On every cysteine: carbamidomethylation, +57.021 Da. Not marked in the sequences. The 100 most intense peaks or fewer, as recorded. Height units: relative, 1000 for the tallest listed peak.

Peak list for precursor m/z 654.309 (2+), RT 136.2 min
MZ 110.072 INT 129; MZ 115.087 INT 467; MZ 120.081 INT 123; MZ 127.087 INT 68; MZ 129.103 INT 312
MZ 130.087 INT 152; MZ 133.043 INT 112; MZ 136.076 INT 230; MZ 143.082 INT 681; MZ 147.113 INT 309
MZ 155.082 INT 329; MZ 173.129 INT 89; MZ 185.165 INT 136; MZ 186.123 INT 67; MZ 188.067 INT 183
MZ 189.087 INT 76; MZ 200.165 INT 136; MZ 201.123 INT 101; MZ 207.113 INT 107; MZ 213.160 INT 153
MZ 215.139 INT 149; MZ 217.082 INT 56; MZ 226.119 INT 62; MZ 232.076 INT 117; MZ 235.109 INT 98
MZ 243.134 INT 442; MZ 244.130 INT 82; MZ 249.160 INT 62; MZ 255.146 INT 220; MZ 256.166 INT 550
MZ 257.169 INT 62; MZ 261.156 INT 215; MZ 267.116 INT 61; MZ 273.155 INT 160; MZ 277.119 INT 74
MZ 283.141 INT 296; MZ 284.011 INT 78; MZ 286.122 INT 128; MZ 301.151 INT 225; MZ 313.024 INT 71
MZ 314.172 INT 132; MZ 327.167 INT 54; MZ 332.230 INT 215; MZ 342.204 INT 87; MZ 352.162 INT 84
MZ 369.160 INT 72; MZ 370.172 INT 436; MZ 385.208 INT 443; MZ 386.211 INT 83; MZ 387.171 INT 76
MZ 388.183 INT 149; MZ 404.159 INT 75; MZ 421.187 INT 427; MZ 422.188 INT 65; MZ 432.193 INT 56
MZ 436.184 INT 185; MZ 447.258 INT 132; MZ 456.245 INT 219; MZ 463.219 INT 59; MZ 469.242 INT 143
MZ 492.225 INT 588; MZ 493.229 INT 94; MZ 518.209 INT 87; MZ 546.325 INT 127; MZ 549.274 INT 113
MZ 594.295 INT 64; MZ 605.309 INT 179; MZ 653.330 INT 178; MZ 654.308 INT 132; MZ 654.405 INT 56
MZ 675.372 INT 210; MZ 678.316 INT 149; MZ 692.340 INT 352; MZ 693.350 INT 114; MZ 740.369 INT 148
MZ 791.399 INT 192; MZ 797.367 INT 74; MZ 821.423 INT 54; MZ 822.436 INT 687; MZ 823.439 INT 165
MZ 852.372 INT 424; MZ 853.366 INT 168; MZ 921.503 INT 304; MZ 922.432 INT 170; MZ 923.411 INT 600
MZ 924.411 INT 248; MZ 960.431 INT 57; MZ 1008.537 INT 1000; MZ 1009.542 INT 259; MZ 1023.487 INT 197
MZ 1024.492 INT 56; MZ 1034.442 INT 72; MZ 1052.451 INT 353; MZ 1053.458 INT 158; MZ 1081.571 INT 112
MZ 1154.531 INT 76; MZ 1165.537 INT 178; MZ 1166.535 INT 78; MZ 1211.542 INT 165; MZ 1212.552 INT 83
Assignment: [Carbamyl]-VLEACSIACNK
Confidence: confident
Calculated monoisotopic mass: 1306.6010 Da
Matched intensity: 42%
From protein: Serine hydroxymethyltransferase, cytosolic (SHMT1, P34896)
Protein's organism: Homo sapiens
Stretches of unproven order: none
Explained peaks:
147.113 → y1
261.156 → y2
421.187 → y3
492.225 → y4
605.309 → y5
692.340 → y6
852.372 → y7
923.411 → y8
1052.451 → y9
1165.537 → y10
143.082 → b1
256.166 → b2
385.208 → b3
456.245 → b4
129.103 → y1-H2O
130.087 → y1-NH3
244.130 → y2-NH3
404.159 → y3-NH3
1034.442 → y9-H2O
115.087 → a1
654.308 → parent²⁺
314.172 → internal-LEA
432.193 → internal-ACSI
133.043 → C(cam) immonium
257.169 → b2 M+1
386.211 → b3 M+1
422.188 → y3 M+1
493.229 → y4 M+1
693.350 → y6 M+1
924.411 → y8 M+1
1053.458 → y9 M+1
1166.535 → y10 M+1

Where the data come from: The specimen is from Homo sapiens. Conditions of this sample: strain: HEK293T; material: cells; method: Q Exactive, data-dependent MS/MS. Digestion: trypsin. Peptide fragmentation: HCD.